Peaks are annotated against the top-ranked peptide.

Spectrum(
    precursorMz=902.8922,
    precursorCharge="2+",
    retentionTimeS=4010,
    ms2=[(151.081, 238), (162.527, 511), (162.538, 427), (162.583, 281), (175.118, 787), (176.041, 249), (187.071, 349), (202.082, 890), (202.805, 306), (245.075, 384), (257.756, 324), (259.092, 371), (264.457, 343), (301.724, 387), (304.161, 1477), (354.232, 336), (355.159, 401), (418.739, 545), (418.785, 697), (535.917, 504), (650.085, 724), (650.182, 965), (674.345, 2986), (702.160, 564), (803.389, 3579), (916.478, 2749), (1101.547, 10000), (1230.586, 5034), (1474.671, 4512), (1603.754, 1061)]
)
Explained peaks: y1 +R = 175.118 | y2 +E = 304.161 | y5 +EQI = 674.345 | y6 +E = 803.389 | y7 +L = 916.478 | y9 +GQ = 1101.547 | y10 +E = 1230.586 | y12 +DE = 1474.671 | b2 +NS = 202.082 | internal EG = 187.071 | internal ED = 245.075 | internal EE = 259.092
Sequence: NSEDEEGQLEEQIER, 0.99
Mods: none | Precursor error: -3.3 ppm | Intensity explained: 79% | Neutral mass: 1803.770 Da | Order not fixed by the main ion series: N1-S2, D4-E5, G7-Q8, E11-I13

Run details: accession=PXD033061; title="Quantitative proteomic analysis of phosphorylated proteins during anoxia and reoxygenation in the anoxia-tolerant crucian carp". The sample analysed here came from Carassius carassius. Enzyme: trypsin. Mass spectrometer: Q Exactive.